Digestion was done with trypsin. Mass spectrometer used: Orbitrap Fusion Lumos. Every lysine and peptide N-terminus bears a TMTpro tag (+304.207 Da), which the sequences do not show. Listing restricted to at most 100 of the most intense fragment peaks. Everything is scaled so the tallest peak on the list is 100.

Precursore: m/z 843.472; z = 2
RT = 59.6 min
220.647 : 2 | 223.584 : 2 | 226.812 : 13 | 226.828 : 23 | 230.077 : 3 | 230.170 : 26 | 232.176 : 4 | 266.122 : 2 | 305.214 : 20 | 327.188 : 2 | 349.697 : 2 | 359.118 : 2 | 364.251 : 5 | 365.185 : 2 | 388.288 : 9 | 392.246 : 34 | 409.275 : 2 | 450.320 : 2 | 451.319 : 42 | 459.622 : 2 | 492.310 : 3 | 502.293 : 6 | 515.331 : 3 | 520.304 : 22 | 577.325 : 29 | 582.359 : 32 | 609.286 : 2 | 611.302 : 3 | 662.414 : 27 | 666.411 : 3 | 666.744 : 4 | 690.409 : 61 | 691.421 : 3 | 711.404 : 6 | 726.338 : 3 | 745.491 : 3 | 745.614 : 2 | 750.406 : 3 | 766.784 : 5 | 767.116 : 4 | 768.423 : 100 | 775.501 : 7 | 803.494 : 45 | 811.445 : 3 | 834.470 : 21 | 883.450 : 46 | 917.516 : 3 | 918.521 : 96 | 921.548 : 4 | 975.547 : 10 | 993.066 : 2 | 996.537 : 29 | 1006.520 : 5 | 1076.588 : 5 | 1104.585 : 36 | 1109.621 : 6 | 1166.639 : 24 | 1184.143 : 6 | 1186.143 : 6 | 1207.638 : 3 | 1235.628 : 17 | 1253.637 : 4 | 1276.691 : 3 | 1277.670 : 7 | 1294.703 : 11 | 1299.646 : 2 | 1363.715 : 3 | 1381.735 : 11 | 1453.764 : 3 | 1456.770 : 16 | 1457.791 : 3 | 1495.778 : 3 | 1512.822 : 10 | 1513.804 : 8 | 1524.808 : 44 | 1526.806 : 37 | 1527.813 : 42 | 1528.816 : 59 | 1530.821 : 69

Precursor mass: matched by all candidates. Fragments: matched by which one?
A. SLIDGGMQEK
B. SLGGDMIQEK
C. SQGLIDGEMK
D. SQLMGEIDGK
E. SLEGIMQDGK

C = SQGLIDGEMK. Matched ions (b and y): 4 for A, 4 for B, 18 for C, 6 for D and 4 for E.

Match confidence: almost certain, 99%
Matched peaks: {"y1": 451.319, "y2": 582.359, "y3": 711.404, "y4": 768.423, "y5": 883.450, "y6": 996.537, "y7": 1109.621, "y8": 1166.639, "y9": 1294.703, "b1": 392.246, "b2": 520.304, "b3": 577.325, "b4": 690.409, "b5": 803.494, "b6": 918.521, "b7": 975.547, "b8": 1104.585, "b9": 1235.628, "y4-H2O": 750.406, "y9-H2O": 1276.691, "y9-NH3": 1277.670, "b2-H2O": 502.293, "a1": 364.251, "a2": 492.310, "a4": 662.414, "a5": 775.501, "a8": 1076.588, "a9": 1207.638, "precursor-H2O++": 834.470, "cleaved tag": 305.214}